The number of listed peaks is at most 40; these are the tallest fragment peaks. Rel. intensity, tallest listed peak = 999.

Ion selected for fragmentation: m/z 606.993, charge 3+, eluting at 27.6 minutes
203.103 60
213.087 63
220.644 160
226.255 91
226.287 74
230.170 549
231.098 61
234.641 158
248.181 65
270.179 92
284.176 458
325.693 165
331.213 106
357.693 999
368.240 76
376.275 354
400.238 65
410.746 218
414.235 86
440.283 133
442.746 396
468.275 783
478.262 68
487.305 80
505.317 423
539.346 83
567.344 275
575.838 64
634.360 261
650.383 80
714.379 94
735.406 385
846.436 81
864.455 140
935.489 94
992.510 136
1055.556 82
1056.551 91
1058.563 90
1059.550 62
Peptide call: [+229.1629]-THVM[+15.9949]LGAETEEK[+229.1629]
ID confidence: 0.99
Mods: a TMT 6/10/11-plex tag on the N-terminus, oxidation on M4 and a TMT 6/10/11-plex tag on K12 | Calculated mass: 1817.9599 Da | Backbone bonds with an ion: 11 of 11
Ions assigned: 376.28 [y1+], 505.32 [y2+], 634.36 [y3+], 735.41 [y4+], 864.46 [y5+], 935.49 [y6+], 992.51 [y7+], 331.21 [b1+], 468.28 [b2+], 234.64 [b2++], 567.34 [b3+], 284.18 [b3++], 714.38 [b4+], 357.69 [b4++], 414.24 [b5++], 442.75 [b6++], 478.26 [b7++], 487.31 [y2-H2O+], 846.44 [y5-H2O+], 650.38 [b4-CH4SO+], 440.28 [a2+], 539.35 [a3+], 203.10 [ET-CO internal], 213.09 [ET-H2O internal], 231.10 [ET internal], 230.17 [tag ion]

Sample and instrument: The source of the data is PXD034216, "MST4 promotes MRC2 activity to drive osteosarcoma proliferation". The biological source of the sample is Homo sapiens. Recorded for this sample: strain: SaOS-2; material: osteosarcoma cells; tmt mix: MST4 overexpression and empty vector control, three replicates each. Enzymatic digestion was performed using trypsin. The spectra come from Orbitrap Fusion, and fragmentation was by HCD.